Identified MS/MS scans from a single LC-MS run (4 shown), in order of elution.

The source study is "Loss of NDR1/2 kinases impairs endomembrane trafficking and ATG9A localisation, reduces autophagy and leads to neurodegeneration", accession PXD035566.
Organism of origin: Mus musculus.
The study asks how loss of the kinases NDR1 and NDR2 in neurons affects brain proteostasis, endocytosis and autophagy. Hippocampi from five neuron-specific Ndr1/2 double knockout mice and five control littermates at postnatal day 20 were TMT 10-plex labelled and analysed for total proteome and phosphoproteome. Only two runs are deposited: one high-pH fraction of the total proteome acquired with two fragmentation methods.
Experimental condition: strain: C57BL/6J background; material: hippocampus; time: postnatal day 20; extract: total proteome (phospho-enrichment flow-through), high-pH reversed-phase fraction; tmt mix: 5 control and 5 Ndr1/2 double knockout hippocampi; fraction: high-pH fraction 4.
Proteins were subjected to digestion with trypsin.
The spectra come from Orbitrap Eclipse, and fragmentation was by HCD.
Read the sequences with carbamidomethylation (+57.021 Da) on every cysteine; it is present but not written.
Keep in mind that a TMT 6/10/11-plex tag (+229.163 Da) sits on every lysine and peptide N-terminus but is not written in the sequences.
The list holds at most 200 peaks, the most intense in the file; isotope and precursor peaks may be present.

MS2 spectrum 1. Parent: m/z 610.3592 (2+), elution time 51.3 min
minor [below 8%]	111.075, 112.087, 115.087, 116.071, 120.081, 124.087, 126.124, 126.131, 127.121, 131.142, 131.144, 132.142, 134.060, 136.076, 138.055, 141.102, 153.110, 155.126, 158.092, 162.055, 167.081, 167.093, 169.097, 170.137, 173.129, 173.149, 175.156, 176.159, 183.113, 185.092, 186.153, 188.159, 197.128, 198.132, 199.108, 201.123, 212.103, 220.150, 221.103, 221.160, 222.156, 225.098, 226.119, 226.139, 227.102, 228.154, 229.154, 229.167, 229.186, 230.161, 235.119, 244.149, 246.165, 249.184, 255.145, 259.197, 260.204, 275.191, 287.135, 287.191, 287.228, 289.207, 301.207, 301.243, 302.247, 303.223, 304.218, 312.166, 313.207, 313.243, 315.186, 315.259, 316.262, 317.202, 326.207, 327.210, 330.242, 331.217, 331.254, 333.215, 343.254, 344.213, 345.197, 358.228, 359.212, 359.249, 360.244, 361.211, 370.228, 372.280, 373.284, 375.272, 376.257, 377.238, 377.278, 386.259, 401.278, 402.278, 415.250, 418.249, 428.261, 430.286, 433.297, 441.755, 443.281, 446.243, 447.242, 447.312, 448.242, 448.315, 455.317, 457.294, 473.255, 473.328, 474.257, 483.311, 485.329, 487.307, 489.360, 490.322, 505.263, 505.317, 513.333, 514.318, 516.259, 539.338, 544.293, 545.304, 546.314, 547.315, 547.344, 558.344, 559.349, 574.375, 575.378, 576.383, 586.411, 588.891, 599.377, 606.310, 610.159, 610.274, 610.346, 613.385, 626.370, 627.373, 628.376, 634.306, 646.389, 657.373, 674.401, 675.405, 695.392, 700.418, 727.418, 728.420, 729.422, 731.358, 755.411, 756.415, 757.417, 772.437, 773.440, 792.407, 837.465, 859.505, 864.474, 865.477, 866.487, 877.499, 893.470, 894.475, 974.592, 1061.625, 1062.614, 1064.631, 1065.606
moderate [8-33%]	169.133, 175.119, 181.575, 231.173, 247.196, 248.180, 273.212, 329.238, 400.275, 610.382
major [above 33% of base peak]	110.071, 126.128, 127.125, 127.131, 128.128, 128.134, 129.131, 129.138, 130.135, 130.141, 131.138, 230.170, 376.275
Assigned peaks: 376.28 is y1 +K; 489.36 is y2 +I; 586.41 is y3 +P; 358.23 is y4^2 +E; 859.51 is y6 +SG; 361.21 is b1 +M; 505.26 is b3 +SG; 634.31 is b4 +E; 731.36 is b5 +P; 359.25 is y1-17; 333.22 is a1; 606.31 is a4; 230.17 is cleaved tag; 126.12 is tag reporter; 126.13 is tag reporter; 126.13 is tag reporter; 127.12 is tag reporter; 127.13 is tag reporter; 127.13 is tag reporter; 128.13 is tag reporter; 128.13 is tag reporter; 129.13 is tag reporter; 129.14 is tag reporter; 130.14 is tag reporter; 130.14 is tag reporter; 131.14 is tag reporter; 131.14 is tag reporter; 131.14 is tag reporter; 132.14 is tag reporter+i; 231.17 is cleaved tag+i; 377.28 is y1+i
Rank 1: MSGEPIK
Estimated probability: 90%
Formula: C48[13C]8H96N10[15N]2O15S
Theoretical neutral mass: 1218.7048 Da
Intensity explained: 59%
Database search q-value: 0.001
Observed mass: 1218.704 Da

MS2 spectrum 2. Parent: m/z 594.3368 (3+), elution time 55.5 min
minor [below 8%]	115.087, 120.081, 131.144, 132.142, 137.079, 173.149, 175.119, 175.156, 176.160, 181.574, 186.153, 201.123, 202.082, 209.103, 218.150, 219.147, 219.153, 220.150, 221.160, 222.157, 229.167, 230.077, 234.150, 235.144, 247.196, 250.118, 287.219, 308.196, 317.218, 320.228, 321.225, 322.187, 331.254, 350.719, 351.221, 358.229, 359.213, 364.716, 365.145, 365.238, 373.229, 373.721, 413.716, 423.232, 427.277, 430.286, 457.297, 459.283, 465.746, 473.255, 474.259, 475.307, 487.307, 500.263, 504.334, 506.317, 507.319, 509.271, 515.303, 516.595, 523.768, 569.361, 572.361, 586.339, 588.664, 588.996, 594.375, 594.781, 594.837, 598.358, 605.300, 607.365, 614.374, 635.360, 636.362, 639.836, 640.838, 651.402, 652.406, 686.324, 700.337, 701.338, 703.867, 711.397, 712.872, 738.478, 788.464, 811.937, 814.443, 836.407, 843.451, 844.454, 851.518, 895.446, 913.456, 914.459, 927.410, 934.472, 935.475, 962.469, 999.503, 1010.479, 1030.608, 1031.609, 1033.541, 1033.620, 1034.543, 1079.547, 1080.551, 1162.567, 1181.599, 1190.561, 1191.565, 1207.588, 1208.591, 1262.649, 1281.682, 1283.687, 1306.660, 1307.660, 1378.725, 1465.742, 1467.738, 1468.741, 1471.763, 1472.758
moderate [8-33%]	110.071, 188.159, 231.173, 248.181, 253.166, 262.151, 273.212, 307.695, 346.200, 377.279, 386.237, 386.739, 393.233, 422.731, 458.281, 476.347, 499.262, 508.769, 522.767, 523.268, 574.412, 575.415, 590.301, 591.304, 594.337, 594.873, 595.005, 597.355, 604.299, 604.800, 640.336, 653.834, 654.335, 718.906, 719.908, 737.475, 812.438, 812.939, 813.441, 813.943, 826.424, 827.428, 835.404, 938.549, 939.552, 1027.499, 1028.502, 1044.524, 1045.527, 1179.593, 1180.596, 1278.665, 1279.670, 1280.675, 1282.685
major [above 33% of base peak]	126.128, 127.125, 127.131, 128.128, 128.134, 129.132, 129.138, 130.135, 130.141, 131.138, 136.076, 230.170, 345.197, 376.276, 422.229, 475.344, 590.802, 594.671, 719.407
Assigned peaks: 376.28 is y1 +K; 475.34 is y2 +V; 574.41 is y3 +V; 737.48 is y4 +Y; 851.52 is y5 +N; 938.55 is y6 +S; 718.91 is y10^2; 345.20 is b1 +D; 458.28 is b2 +I; 307.70 is b3^2 +R; 364.72 is b4^2 +N; 843.45 is b5 +D; 422.23 is b5^2; 465.75 is b6^2 +S; 1044.52 is b7 +N; 522.77 is b7^2; 1207.59 is b8 +Y; 604.30 is b8^2; 1306.66 is b9 +V; 653.83 is b9^2; 597.36 is b3-17; 711.40 is b4-17; 826.42 is b5-17; 413.72 is b5-17^2; 913.46 is b6-17; 1027.50 is b7-17; 1190.56 is b8-17; 430.29 is a2; 1179.59 is a8; 1278.67 is a9; 588.66 is parent-17^3; 594.34 is parent^3; 202.08 is SN internal; 230.08 is ND internal; 365.15 is SNY internal; 499.26 is IRND internal; 136.08 is immonium Y; 230.17 is cleaved tag; 126.13 is tag reporter; 127.13 is tag reporter; 127.13 is tag reporter; 128.13 is tag reporter; 128.13 is tag reporter; 129.13 is tag reporter; 129.14 is tag reporter; 130.14 is tag reporter; 130.14 is tag reporter; 131.14 is tag reporter; 131.14 is tag reporter; 132.14 is tag reporter+i; 137.08 is immonium Y+i; 231.17 is cleaved tag+i; 308.20 is b3^2+i; 346.20 is b1+i; 377.28 is y1+i; 422.73 is b5^2+i; 423.23 is b5^2+2i; 459.28 is b2+i; 476.35 is y2+i; 500.26 is IRND internal+i; 523.27 is b7^2+i; 523.77 is b7^2+2i; 575.42 is y3+i; 589.00 is parent-17^3+i; 598.36 is b3-17+i; 604.80 is b8^2+i; 605.30 is b8^2+2i; 654.34 is b9^2+i; 738.48 is y4+i; 827.43 is b5-17+i; 844.45 is b5+i; 914.46 is b6-17+i; 939.55 is y6+i; 1028.50 is b7-17+i; 1045.53 is b7+i; 1180.60 is a8+i; 1181.60 is a8+2i; 1191.57 is b8-17+i; 1208.59 is b8+i; 1279.67 is a9+i; 1280.68 is a9+2i; 1281.68 is a9+3i; 1307.66 is b9+i
Rank 1: DIRNDSNYVVK
Estimated probability: 99%
Formula: C72[13C]8H131N19[15N]2O24
Theoretical neutral mass: 1779.9885 Da
Intensity explained: 69%
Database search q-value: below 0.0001
Observed mass: 1779.989 Da

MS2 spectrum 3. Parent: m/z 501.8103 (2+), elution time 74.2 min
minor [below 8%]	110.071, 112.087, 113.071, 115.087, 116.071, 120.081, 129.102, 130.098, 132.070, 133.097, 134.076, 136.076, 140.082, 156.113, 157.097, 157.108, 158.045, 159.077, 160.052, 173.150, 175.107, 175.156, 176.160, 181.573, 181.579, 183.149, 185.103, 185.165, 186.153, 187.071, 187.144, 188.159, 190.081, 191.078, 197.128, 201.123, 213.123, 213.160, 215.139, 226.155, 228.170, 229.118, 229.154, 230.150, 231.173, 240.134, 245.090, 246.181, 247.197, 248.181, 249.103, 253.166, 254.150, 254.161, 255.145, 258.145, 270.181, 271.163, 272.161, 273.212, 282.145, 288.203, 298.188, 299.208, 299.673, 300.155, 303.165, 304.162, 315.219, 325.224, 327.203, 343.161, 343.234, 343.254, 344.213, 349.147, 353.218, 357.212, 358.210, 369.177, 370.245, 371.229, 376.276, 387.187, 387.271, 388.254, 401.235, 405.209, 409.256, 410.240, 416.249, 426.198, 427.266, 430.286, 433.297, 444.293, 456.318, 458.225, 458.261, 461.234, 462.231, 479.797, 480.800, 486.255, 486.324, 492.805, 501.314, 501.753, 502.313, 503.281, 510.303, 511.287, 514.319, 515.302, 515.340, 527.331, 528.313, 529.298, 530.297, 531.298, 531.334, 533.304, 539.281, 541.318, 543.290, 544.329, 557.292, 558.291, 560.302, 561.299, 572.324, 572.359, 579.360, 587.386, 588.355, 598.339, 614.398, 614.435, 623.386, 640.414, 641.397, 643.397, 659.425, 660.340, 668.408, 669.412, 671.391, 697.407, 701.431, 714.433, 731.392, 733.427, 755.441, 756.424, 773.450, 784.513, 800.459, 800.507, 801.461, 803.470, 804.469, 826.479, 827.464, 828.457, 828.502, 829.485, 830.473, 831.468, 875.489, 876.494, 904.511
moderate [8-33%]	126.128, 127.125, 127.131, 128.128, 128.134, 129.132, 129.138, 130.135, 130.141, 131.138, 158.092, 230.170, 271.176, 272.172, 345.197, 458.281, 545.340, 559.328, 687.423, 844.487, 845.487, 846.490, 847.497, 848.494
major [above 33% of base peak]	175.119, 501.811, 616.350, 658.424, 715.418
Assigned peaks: 175.12 is y1 +R; 288.20 is y2 +L; 387.27 is y3 +V; 444.29 is y4 +G; 545.34 is y5 +T; 658.42 is y6 +L; 345.20 is b1 +D; 458.28 is b2 +L; 559.33 is b3 +T; 616.35 is b4 +G; 715.42 is b5 +V; 828.50 is b6 +L; 157.11 is y1-18; 158.09 is y1-17; 271.18 is y2-17; 370.25 is y3-17; 427.27 is y4-17; 527.33 is y5-18; 528.31 is y5-17; 640.41 is y6-18; 641.40 is y6-17; 541.32 is b3-18; 598.34 is b4-18; 697.41 is b5-18; 430.29 is a2; 531.33 is a3; 588.36 is a4; 687.42 is a5; 800.51 is a6; 492.81 is parent-18^2; 501.81 is parent^2; 129.10 is GV-28 internal; 157.10 is GV internal; 159.08 is TG internal; 185.17 is VL-28 internal; 187.14 is LT-28 internal; 197.13 is LT-18 internal; 213.16 is VL internal; 215.14 is LT internal; 240.13 is TGV-18 internal; 254.15 is LTG-18 internal; 258.15 is TGV internal; 270.18 is GVL internal; 272.16 is LTG internal; 371.23 is LTGV internal; 112.09 is immonium R-17; 230.17 is cleaved tag; 126.13 is tag reporter; 127.13 is tag reporter; 127.13 is tag reporter; 128.13 is tag reporter; 128.13 is tag reporter; 129.13 is tag reporter; 129.14 is tag reporter; 130.14 is tag reporter; 130.14 is tag reporter; 131.14 is tag reporter; 231.17 is cleaved tag+i; 502.31 is parent^2+i; 659.43 is y6+i
Rank 1: DLTGVLR
Estimated probability: 99%
Formula: C41[13C]4H80N11[15N]O13
Theoretical neutral mass: 1001.6072 Da
Intensity explained: 73%
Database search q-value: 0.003
Observed mass: 1001.606 Da

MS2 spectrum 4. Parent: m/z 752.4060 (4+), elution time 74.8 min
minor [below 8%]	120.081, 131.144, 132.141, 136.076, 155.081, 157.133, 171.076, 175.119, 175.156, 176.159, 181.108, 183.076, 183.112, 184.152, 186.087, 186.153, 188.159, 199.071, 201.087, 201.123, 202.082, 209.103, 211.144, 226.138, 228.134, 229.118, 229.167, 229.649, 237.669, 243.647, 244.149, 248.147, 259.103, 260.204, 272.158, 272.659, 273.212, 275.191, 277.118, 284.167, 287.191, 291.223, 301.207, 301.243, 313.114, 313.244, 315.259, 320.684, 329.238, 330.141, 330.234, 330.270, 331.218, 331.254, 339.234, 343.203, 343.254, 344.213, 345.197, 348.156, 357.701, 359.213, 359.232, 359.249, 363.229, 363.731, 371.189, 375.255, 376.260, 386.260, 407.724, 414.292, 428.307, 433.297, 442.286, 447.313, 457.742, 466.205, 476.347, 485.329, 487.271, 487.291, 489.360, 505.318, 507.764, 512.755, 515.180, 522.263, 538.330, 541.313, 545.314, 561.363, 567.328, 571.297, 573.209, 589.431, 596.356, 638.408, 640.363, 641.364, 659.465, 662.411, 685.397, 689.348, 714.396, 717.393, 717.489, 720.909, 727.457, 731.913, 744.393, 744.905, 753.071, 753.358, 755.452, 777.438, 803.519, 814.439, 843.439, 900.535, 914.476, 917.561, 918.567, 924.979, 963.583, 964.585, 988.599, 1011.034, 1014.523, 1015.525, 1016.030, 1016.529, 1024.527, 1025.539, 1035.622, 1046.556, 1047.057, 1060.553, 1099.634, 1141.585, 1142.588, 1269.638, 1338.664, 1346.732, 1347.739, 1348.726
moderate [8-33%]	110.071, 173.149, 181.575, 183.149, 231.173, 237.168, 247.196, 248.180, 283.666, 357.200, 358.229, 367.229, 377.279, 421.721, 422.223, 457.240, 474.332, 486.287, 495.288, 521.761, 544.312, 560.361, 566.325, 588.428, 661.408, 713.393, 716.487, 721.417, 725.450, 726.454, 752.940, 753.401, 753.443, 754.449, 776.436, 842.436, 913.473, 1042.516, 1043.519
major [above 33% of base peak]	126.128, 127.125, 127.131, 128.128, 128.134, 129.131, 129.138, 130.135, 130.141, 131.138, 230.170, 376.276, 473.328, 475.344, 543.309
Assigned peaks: 376.28 is y1 +K; 473.33 is y2 +P; 237.17 is y2^2; 560.36 is y3 +S; 661.41 is y4 +T; 776.44 is y5 +D; 358.23 is b1 +Q; 486.29 is b2 +Q; 543.31 is b3 +G; 640.36 is b4 +P; 963.58 is b7 +IPI; 744.39 is b18^3; 359.25 is y1-17; 1015.53 is b16-17^2; 330.23 is a1; 272.16 is ISA internal; 110.07 is immonium H; 230.17 is cleaved tag; 126.13 is tag reporter; 127.13 is tag reporter; 127.13 is tag reporter; 128.13 is tag reporter; 128.13 is tag reporter; 129.13 is tag reporter; 129.14 is tag reporter; 130.14 is tag reporter; 130.14 is tag reporter; 131.14 is tag reporter; 131.14 is tag reporter; 132.14 is tag reporter+i; 231.17 is cleaved tag+i; 237.67 is y2^2+i; 359.23 is b1+i; 377.28 is y1+i; 474.33 is y2+i; 487.29 is b2+i; 544.31 is b3+i; 545.31 is b3+2i; 561.36 is y3+i; 641.36 is b4+i; 662.41 is y4+i; 777.44 is y5+i; 964.59 is b7+i; 1016.03 is b16-17^2+i; 1016.53 is b16-17^2+2i
Rank 1: QQGPIPIAHCERETISAIDTSPK
Estimated probability: 90%
Formula: C124[13C]8H218N34[15N]2O41S
Theoretical neutral mass: 3005.6010 Da
Intensity explained: 51%
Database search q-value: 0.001
Observed mass: 3005.595 Da